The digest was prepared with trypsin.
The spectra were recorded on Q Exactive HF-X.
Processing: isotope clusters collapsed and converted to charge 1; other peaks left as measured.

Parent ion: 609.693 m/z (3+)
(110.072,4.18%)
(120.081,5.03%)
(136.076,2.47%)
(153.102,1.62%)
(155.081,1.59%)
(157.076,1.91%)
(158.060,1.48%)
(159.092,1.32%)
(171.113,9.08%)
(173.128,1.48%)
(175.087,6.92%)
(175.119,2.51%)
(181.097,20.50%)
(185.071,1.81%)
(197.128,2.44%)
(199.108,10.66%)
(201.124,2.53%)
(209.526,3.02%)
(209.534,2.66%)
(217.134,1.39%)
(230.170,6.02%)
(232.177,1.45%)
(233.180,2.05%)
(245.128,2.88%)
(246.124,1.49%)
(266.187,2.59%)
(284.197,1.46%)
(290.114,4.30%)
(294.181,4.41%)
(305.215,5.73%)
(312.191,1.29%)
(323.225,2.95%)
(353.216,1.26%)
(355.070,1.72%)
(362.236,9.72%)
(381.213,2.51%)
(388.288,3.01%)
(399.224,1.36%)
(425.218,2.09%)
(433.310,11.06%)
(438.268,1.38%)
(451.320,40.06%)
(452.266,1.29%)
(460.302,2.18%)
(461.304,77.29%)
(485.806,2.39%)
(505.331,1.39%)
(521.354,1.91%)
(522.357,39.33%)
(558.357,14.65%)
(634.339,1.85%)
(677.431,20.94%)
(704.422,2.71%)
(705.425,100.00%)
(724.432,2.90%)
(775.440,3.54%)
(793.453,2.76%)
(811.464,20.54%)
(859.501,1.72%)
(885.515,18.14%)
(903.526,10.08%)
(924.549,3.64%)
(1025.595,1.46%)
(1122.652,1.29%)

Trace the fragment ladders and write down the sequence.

The precursor, m/z 609.693 with charge state 3+, has neutral mass 1826.057 Da.

y series | from C-terminus | start H2O + H+ (19.018):
y1 451.320: +432.302 = K(+304.21)
y2 522.357: +71.037 = A
y? 724.432: +202.075 = a gap consistent with A + M, or D + S
y? 811.464: +87.032 = S
y? 924.549: +113.085 = L/I
y? 1025.595: +101.046 = T
y? 1122.652: +97.057 = P
From the last y ion to the whole peptide (MH+): 704.41 = a gap, left open

b series from the N-terminal end, starting value H+ (1.007):
b1 362.236: +361.229 = G with the terminal +304.21
b2 461.304: +99.068 = V
b3 558.357: +97.053 = P
b4 705.425: +147.068 = F
b6 903.526: +198.101 = a gap consistent with P + T

These steps get as far as (tmtpro)-GVPFPTLS[202.075 Da]AK(tmtpro), leaving the gaps open. I and L are not distinguished.

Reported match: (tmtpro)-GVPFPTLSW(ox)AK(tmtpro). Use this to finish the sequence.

202.075: W(ox), 202.074 by calculation
The whole peptide comes to 1826.059 Da, against 1826.057 measured.

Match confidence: highly likely, 90%
Explained peaks:
- imm. F, 120.08
- imm. W, 159.09
- internal PT-CO, 171.11
- internal LS-CO, 173.13
- internal PT-H2O, 181.10
- internal VP, 197.13
- internal PT, 199.11
- internal LS, 201.12
- internal PF-CO, 217.13
- internal PF, 245.13
- internal SW(ox), 290.11
- internal PTL-H2O, 294.18
- cleaved tag, 305.22
- internal PTL, 312.19
- b1, 362.24
- internal PTLS, 399.22
- a2, 433.31
- y1, 451.32
- b2, 461.30
- y2-NH3, 505.33
- y2, 522.36
- b3, 558.36
- a4, 677.43
- b4, 705.43
- y3, 724.43
- y4-H2O, 793.45
- y4, 811.46
- b6-H2O, 885.52
- b6, 903.53
- y5, 924.55
- y6, 1025.60
- y7, 1122.65